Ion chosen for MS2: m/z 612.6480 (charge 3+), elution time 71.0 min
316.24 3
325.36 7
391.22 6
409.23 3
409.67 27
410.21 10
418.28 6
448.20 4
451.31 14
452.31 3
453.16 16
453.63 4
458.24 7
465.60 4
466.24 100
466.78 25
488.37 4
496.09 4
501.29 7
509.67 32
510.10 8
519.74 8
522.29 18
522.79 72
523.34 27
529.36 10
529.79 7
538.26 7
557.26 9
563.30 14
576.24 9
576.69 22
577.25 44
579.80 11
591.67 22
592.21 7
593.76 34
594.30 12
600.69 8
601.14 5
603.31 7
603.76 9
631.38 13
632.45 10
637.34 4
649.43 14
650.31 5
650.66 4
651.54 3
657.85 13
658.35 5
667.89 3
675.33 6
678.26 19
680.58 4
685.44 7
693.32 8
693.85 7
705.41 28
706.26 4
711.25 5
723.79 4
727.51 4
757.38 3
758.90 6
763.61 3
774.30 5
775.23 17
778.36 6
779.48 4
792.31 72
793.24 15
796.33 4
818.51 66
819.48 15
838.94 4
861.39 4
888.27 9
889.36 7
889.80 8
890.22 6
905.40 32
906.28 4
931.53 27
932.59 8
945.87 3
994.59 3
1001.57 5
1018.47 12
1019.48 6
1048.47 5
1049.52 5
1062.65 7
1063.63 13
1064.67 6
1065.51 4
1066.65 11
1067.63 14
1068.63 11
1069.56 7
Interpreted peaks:
391.22	y3
448.20	y4
453.16	y8++
466.24	b6++
509.67	y9++
522.79	b7++
563.30	y5
579.80	b8++
592.21	b3
678.26	y6
705.41	b4
706.26	b4 M+1
792.31	y7
793.24	y7 M+1
818.51	b5
819.48	b5 M+1
905.40	y8
906.28	y8 M+1
931.53	b6
932.59	b6 M+1
1018.47	y9
1019.48	y9 M+1
Interpretation: [TMTpro]-GDDLIILNDDGSER
Confidence: firm, 99%
Modifications: a TMTpro tag on the N-terminus
Chemical formula: C70[13C]7H127N19[15N]2O30
Calculated monoisotopic mass: 1834.9233 Da
Share of listed intensity explained: 45%
Bonds covered: 9 of 13
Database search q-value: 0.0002
Protein match: Methionine synthase (KY5_1460c, A0A291Q4M2)
Protein positions: 1010-1023
Taxon: Streptomyces formicae
Residues the ladder does not order: G1-D3, S12-R14

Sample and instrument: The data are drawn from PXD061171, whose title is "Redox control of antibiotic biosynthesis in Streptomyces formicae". The sample was prepared from Streptomyces formicae. Conditions of this sample: material: whole-cell biomass; medium: SFM agar; time: 5 days growth. Digestion: trypsin. The spectra come from Orbitrap Eclipse, and fragmentation was by CID. MS2 resolution: low (0.5 m/z tolerance).